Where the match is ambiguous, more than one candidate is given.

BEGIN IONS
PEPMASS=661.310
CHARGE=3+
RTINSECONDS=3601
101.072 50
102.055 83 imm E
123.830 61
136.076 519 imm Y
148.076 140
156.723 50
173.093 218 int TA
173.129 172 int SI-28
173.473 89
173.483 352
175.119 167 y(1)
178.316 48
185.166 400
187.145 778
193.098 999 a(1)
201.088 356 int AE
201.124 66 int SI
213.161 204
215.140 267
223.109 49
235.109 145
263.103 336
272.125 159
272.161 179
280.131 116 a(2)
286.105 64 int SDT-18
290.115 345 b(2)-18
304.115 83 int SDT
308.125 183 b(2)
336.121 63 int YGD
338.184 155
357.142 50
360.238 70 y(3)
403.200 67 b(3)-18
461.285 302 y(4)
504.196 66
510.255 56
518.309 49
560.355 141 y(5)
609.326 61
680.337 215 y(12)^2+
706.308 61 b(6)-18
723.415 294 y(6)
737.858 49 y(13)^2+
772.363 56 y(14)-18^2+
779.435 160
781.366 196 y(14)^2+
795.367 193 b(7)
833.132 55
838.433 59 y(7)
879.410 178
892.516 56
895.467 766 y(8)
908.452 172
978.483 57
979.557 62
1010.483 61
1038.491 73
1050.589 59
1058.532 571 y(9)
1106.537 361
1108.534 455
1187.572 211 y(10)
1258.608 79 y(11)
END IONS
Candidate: (cam)-YSISDTAEYGDYVTGKR, 70%
Measured neutral mass: 1980.908 Da

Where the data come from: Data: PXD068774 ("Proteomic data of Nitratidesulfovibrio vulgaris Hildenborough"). Sample origin: Nitratidesulfovibrio vulgaris str. Hildenborough. Conditions of this sample: strain: Hildenborough DSM 644; material: whole cell pellet; treatment: no sulfamethoxazole; dose: 0 µM; medium: hydrogen, acetate, sulfate; time: day 31, late stationary phase; extract: tryptic digest of crude extract. Enzyme used for proteolysis: trypsin. The instrument in this experiment was Orbitrap Fusion; ions were fragmented by HCD.